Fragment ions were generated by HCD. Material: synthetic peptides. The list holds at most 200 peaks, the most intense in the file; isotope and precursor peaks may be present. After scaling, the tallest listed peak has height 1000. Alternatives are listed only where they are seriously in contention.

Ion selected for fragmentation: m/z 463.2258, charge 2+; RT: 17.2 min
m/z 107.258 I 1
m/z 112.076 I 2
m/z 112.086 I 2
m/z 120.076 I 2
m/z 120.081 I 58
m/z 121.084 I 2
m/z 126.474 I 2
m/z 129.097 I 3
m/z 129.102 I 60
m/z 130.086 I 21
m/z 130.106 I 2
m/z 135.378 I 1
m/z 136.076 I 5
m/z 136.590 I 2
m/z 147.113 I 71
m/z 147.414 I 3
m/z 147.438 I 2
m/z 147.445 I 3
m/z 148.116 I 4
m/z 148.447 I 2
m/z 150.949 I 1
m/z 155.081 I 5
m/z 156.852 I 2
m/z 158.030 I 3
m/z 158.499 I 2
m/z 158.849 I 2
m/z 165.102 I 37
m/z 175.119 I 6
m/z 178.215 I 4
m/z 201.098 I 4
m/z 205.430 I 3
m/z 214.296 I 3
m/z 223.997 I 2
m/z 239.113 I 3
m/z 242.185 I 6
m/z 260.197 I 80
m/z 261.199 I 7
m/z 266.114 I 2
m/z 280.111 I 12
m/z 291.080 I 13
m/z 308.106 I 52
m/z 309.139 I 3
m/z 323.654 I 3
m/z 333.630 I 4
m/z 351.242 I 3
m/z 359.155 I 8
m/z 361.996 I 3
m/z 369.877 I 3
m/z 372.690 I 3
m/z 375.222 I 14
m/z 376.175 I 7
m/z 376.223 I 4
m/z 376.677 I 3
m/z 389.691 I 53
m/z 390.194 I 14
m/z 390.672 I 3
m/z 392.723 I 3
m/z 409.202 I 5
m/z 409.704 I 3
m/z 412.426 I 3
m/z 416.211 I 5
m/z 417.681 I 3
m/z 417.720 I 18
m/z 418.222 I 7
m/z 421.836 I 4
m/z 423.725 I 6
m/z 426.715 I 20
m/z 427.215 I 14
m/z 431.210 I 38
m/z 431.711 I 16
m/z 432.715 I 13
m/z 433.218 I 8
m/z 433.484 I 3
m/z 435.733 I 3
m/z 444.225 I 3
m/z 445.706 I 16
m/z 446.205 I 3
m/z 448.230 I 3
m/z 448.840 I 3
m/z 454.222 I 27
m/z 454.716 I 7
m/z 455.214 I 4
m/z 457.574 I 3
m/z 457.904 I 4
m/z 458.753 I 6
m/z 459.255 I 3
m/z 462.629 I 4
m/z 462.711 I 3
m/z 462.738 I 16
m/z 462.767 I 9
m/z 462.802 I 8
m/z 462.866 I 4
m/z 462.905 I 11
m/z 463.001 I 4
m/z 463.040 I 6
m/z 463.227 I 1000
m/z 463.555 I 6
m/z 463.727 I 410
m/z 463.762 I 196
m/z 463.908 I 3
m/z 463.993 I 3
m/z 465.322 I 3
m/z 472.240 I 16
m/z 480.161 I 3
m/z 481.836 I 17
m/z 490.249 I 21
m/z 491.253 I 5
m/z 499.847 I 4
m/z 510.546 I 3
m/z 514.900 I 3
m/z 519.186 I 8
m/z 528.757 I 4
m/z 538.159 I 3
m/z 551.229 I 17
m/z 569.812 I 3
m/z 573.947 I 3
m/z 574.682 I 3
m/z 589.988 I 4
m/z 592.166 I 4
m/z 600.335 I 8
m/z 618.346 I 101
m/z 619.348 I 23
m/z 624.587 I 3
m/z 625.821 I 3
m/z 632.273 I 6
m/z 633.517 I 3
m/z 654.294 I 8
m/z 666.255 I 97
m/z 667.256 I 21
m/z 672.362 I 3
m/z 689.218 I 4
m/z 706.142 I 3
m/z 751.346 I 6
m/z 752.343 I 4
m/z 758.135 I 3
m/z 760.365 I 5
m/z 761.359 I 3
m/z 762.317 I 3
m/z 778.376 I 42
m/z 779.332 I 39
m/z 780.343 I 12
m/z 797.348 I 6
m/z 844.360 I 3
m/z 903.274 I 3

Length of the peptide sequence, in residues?
Its length is 7 residues.

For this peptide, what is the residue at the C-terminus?
The residue is lysine (K).

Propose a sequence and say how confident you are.
FC[+57.0215]KDDIK (99%)

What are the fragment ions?
120.08: F immonium; 121.08: F immonium iso1; 129.10: y1-H2O+; 130.09: y1-NH3+; 130.11: y1-H2O+ iso1; 147.11: y1+; 242.19: y2-H2O+; 260.20: y2+; 261.20: y2+ iso1; 280.11: a2+; 308.11: b2+; 333.63: b5++; 359.16: internal-KDD; 375.22: y3+; 376.22: y3+ iso1; 389.69: y6++; 390.19: y6++ iso1; 454.22: precursor-H2O++; 454.72: precursor-NH3++; 455.21: precursor-NH3++ iso1; 463.23: precursor++; 463.73: precursor++ iso1; 472.24: y4-H2O+; 490.25: y4+; 491.25: y4+ iso1; 519.19: internal-C[+57.0215]KDD; 551.23: b4+; 600.34: y5-H2O+; 618.35: y5+; 619.35: y5+ iso1; 666.26: b5+; 667.26: b5+ iso1; 751.35: a6+; 752.34: a6+ iso1; 760.37: y6-H2O+; 762.32: b6-NH3+; 778.38: y6+; 779.33: b6+

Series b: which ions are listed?
b2, b4, b5 and b6.

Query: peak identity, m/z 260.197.
m/z 260.197: y2+, the last 2 residues (IK), charge 1+.